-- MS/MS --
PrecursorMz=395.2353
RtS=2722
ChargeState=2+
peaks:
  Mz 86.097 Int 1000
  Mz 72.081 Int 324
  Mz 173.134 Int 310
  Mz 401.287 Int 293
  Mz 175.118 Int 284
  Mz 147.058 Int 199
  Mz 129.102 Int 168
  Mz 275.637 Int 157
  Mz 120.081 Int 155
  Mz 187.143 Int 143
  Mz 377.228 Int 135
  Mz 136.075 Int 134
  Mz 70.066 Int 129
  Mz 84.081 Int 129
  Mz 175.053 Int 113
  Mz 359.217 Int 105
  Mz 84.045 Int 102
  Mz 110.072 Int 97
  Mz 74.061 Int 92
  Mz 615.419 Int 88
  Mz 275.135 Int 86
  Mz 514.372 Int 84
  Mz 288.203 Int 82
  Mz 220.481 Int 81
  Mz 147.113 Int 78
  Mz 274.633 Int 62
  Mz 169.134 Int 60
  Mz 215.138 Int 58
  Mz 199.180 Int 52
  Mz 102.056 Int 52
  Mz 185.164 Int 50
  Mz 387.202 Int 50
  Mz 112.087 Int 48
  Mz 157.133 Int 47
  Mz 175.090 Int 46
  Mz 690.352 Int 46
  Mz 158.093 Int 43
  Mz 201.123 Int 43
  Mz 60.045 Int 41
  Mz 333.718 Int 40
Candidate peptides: {"ACTILLR": 0.99}
Calculated monoisotopic mass: 788.4578 Da; Mass error: -2.3 ppm; Backbone bonds with an ion: 5 of 6; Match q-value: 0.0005; Source protein: T-complex protein 1 subunit gamma (CCT3, P49368); Neutral mass: 788.456 Da; Order not fixed by the main ion series: A1-C2
Annotated peaks: 74.06 -> immonium T; 86.10 -> immonium L/I; 112.09 -> immonium R-NH3; 147.06 -> a2; 158.09 -> y1-NH3; 175.05 -> b2; 175.12 -> y1; 187.14 -> int(TI-CO); 215.14 -> int(TI); 288.20 -> y2; 401.29 -> y3; 514.37 -> y4; 615.42 -> y5

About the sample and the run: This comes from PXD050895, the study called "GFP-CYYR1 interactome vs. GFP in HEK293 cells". The sample analysed here came from Homo sapiens. The sample: strain: HEK293; material: cell lysate; extract: GFP-Trap affinity pull-down. The proteins were cleaved with trypsin. Spectra were acquired by HCD fragmentation; the instrument was Q Exactive HF-X.